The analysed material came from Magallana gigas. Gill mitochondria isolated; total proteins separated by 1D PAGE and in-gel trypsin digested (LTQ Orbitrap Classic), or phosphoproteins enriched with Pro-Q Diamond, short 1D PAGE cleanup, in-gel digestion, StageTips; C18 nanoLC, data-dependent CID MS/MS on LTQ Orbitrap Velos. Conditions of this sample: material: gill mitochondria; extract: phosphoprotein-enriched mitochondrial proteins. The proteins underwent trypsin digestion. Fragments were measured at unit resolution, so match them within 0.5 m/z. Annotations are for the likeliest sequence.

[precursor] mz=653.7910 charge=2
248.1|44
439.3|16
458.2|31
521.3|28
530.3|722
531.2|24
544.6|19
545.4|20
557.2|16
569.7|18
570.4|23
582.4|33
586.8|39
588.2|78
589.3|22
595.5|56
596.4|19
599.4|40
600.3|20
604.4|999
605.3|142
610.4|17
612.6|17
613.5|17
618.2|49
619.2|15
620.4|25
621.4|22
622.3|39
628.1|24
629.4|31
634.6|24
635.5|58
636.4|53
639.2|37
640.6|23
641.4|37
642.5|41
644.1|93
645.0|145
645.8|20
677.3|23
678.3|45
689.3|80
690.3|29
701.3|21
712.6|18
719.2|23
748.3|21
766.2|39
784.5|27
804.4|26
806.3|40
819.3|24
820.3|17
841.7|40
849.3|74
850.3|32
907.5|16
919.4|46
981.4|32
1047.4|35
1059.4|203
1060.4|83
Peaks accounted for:
- 588.2: y5
- 689.3: y6 +T
- 849.3: y7 +C[Carbamidomethyl]
- 1059.4: y9 +PL
- 530.3: y9^2+
- 248.1: b2 +SC[Carbamidomethyl]
- 458.2: b4 +PL
- 618.2: b5 +C[Carbamidomethyl]
- 719.2: b6 +T
- 1047.4: a9
- 645.0: parent-H2O^2+
- 589.3: y5 isotope
- 619.2: b5 isotope
- 690.3: y6 isotope
- 850.3: y7 isotope
- 1060.4: y9 isotope
Suggested sequence: SC[Carbamidomethyl]PLC[Carbamidomethyl]TPVC[Carbamidomethyl]GR
ID confidence: near certain
Calculated monoisotopic mass: 1305.5628 Da | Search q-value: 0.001